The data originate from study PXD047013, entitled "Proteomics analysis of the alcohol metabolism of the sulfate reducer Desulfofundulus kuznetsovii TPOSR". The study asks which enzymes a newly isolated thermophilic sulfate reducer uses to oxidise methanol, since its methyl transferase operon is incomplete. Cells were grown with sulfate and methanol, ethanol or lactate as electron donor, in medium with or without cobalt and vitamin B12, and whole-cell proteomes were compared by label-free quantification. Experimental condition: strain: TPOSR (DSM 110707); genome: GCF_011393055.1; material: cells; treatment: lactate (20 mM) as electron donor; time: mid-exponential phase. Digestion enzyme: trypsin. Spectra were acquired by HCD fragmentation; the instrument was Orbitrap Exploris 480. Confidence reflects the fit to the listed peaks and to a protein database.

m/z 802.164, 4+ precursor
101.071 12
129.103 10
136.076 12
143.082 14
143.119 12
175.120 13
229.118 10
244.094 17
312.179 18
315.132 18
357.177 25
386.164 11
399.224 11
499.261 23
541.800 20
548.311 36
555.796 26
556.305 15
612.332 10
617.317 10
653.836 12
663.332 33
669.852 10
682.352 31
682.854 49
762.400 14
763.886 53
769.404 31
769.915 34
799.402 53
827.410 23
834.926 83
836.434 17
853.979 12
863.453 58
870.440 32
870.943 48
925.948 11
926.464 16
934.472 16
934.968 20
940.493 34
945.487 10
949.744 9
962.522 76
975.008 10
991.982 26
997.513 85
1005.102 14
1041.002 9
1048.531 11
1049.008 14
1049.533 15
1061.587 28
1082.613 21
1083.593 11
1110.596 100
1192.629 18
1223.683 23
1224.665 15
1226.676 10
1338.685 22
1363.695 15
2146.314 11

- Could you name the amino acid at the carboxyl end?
  Arginine (R).

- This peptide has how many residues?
  Peptide length = 31 residues.

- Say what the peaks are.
  101.071 = imm(Q); 136.076 = imm(Y); 143.082 = b2; 175.120 = y1; 229.118 = int(LD); 244.094 = int(DQ); 312.179 = y2; 315.132 = b4; 357.177 = int(LDQ); 399.224 = int(GILD); 499.261 = b11^2; 548.311 = y4; 555.796 = b12^2; 612.332 = b13^2; 653.836 = y11^2; 663.332 = y5; 669.852 = b14^2; 682.352 = y12^2; 682.854 = y12^2 isotope; 762.400 = y6; 763.886 = y13^2; 769.404 = b16^2; 799.402 = y14^2; 827.410 = b9; 834.926 = y15^2; 863.453 = y7; 870.440 = y16^2; 870.943 = y16^2 isotope; 925.948 = y17-17^2; 934.472 = y17^2; 934.968 = y17^2 isotope; 940.493 = b10; 945.487 = y26^3; 962.522 = y8; 991.982 = y18^2; 997.513 = b11; 1048.531 = y19^2; 1061.587 = y9; 1110.596 = b12; 1192.629 = y10; 1223.683 = b13; 1338.685 = b14; 1363.695 = y12

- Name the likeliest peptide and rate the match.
  AADGGLRDALGILDQAAAYGNMVVTVDHVHR (confidence 0.99)

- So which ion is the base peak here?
  mz=1110.596; ion=b12; description=the first 12 residues (AADGGLRDALGI), charge 1+

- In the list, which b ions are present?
  b2, b4, b9, b10, b11, b12, b13, b14 and b16.

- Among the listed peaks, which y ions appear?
  y1, y2, y4, y5, y6, y7, y8, y9, y10, y11, y12, y13, y14, y15, y16, y17, y18, y19 and y26.